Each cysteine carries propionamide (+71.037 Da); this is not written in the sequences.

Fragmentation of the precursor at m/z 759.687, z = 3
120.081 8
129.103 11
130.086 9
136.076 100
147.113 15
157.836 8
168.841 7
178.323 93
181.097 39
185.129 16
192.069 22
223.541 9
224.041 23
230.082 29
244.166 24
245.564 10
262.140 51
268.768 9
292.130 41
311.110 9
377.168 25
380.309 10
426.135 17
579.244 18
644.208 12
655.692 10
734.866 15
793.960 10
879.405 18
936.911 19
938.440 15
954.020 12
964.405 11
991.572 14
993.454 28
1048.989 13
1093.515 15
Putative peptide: YQIDCDYRPGGLFVAMN[Deamidated]DK
Match probability: 0.90
Close rivals: -
Monoisotopic mass: 2276.0242 Da
Explained intensity: 45%
Bond coverage: 8 of 18
Observed mass: 2276.039 Da
Stretches of unproven order: Y1-Q2, C5-D6, Y7-V14, A15-M16
Peaks accounted for:
120.081 8 imm. F
129.103 11 y1-18
130.086 9 y1-17
136.076 100 imm. Y
147.113 15 y1
157.836 8 none
168.841 7 none
178.323 93 none
181.097 39 none
185.129 16 none
192.069 22 none
223.541 9 none
224.041 23 none
230.082 29 none
244.166 24 none
245.564 10 none
262.140 51 y2
268.768 9 none
292.130 41 b2
311.110 9 none
377.168 25 y3
380.309 10 none
426.135 17 none
579.244 18 y5
644.208 12 none
655.692 10 none
734.866 15 y13^2
793.960 10 none
879.405 18 y15^2
936.911 19 y16^2
938.440 15 none
954.020 12 none
964.405 11 none
991.572 14 none
993.454 28 y17^2
1048.989 13 none
1093.515 15 none

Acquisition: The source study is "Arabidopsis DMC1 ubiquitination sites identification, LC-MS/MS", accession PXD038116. Sample conditions: organism: Arabidopsis thaliana; material: recombinant DMC1 protein purified from Escherichia coli; treatment: in vitro ubiquitination assay. The protease here was trypsin. The instrument used was Orbitrap Fusion Lumos.